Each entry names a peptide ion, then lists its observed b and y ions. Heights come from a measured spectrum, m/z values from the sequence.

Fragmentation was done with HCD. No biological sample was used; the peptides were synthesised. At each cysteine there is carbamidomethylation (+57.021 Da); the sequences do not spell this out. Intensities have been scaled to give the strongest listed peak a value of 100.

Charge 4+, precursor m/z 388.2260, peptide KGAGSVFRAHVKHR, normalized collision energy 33
* 156.593 = 4 <y2++>
* 175.119 = 45 <y1>
* 220.640 = 5 <y3++>
* 270.174 = 9 <y4++>
* 312.178 = 26 <y2>
* 338.704 = 3 <y5++>
* 401.214 = 3 <b5>
* 412.907 = 7 <y10+++>
* 431.914 = 18 <y11+++>
* 440.273 = 31 <y3>
* 452.273 = 6 <y7++>
* 455.593 = 15 <y12+++>
* 459.262 = 2 <b13+++>
* 474.601 = 20 <y13+++>
* 506.278 = 10 <b10++>
* 525.807 = 31 <y8++>
* 539.341 = 11 <y4>
* 555.812 = 2 <b11++>
* 575.341 = 19 <y9++>
* 618.857 = 23 <y10++>
* 619.859 = 6 <b12++>
* 647.368 = 100 <y11++>
* 682.887 = 2 <y12++>
* 747.437 = 2 <y6>

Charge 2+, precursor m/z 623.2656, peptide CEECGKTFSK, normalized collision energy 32
* 147.113 = 48 <y1>
* 234.145 = 76 <y2>
* 290.081 = 93 <b2>
* 381.213 = 27 <y3>
* 419.123 = 51 <b3>
* 482.261 = 31 <y4>
* 550.213 = 15 <b9++>
* 667.377 = 27 <y6>
* 827.408 = 59 <y7>
* 956.451 = 100 <y8>
* 1085.493 = 19 <y9>

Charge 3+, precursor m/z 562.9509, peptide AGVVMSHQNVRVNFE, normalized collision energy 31
* 129.066 = 8 <b2>
* 148.060 = 42 <y1>
* 228.134 = 32 <b3>
* 295.129 = 8 <y2>
* 327.203 = 6 <b4>
* 508.240 = 4 <y4>
* 571.789 = 27 <y9++>
* 590.306 = 3 <b11++>
* 615.305 = 31 <y10++>
* 664.341 = 14 <y5>
* 680.825 = 58 <y11++>
* 682.334 = 4 <b7>
* 696.862 = 21 <b13++>
* 730.359 = 100 <y12++>
* 763.410 = 6 <y6>
* 770.396 = 16 <b14++>
* 779.893 = 16 <y13++>
* 808.404 = 34 <y14++>
* 877.453 = 13 <y7>
* 1005.511 = 18 <y8>
* 1142.570 = 4 <y9>
* 1229.602 = 6 <y10>

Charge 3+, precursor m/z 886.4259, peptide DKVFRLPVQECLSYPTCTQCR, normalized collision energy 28
* 175.119 = 7 <y1>
* 244.129 = 6 <b2>
* 343.198 = 3 <b3>
* 461.697 = 35 <y7++>
* 542.319 = 4 <b9++>
* 543.229 = 12 <y8++>
* 564.256 = 4 <y4>
* 606.840 = 8 <b10++>
* 646.367 = 4 <b5>
* 686.856 = 17 <b11++>
* 724.286 = 5 <y5>
* 743.398 = 13 <b12++>
* 759.451 = 7 <b6>
* 786.914 = 18 <b13++>
* 825.334 = 10 <y6>
* 868.445 = 15 <b14++>
* 922.387 = 100 <y7>
* 955.572 = 9 <b8>
* 1083.631 = 4 <b9>
* 1085.450 = 19 <y8>
* 1158.040 = 6 <y18++>
* 1172.482 = 21 <y9>
* 1207.574 = 6 <y19++>
* 1212.674 = 4 <b10>

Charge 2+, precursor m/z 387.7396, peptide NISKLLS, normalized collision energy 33
* 106.050 = 19 <y1>
* 219.134 = 48 <y2>
* 228.134 = 65 <b2>
* 274.176 = 4 <y5++>
* 315.166 = 14 <b3>
* 332.218 = 11 <y3>
* 460.313 = 52 <y4>
* 547.345 = 100 <y5>
* 556.345 = 25 <b5>
* 660.429 = 3 <y6>

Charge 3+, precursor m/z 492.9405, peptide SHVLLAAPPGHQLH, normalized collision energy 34
* 156.077 = 71 <y1>
* 225.098 = 94 <b2>
* 267.643 = 7 <y4++>
* 269.161 = 9 <y2>
* 275.671 = 1 <b5++>
* 311.190 = 2 <b6++>
* 324.167 = 81 <b3>
* 344.680 = 48 <y6++>
* 346.708 = 1 <b7++>
* 393.206 = 100 <y7++>
* 397.219 = 9 <y3>
* 428.725 = 3 <y8++>
* 437.251 = 50 <b4>
* 520.785 = 1 <y10++>
* 534.278 = 20 <y4>
* 550.335 = 42 <b5>
* 591.300 = 18 <y5>
* 621.372 = 61 <b6>
* 688.353 = 82 <y6>
* 692.409 = 30 <b7>
* 785.405 = 47 <y7>
* 856.442 = 3 <y8>
* 927.480 = 3 <y9>
* 1040.564 = 1 <y10>

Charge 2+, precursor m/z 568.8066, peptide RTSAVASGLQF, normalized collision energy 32
* 166.086 = 15 <y1>
* 258.150 = 4 <b5++>
* 293.669 = 3 <b6++>
* 294.145 = 10 <y2>
* 337.185 = 1 <b7++>
* 365.696 = 1 <b8++>
* 407.229 = 1 <y3>
* 416.225 = 5 <b4>
* 515.294 = 18 <b5>
* 551.282 = 1 <y5>
* 586.331 = 19 <b6>
* 673.363 = 12 <b7>
* 730.384 = 100 <b8>
* 843.468 = 51 <b9>
* 971.527 = 15 <b10>

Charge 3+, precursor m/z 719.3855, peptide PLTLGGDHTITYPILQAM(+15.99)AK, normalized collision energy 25
* 147.113 = 8 <y1>
* 211.144 = 38 <b2>
* 312.192 = 17 <b3>
* 425.276 = 5 <b4>
* 436.222 = 9 <y4>
* 444.255 = 88 <y8++>
* 446.730 = 21 <b9++>
* 503.272 = 26 <b10++>
* 525.786 = 21 <y9++>
* 553.796 = 43 <b11++>
* 564.281 = 16 <y5>
* 635.327 = 51 <b12++>
* 677.365 = 24 <y6>
* 683.376 = 15 <y12++>
* 683.854 = 14 <b13++>
* 740.396 = 17 <b14++>
* 790.449 = 18 <y7>
* 791.405 = 14 <b8>
* 866.440 = 28 <y16++>
* 887.502 = 100 <y8>
* 892.452 = 15 <b9>
* 922.982 = 18 <y17++>
* 973.506 = 65 <y18++>
* 1030.048 = 11 <y19++>
* 1050.565 = 18 <y9>
* 1106.584 = 12 <b11>
* 1151.613 = 21 <y10>
* 1269.647 = 20 <b12>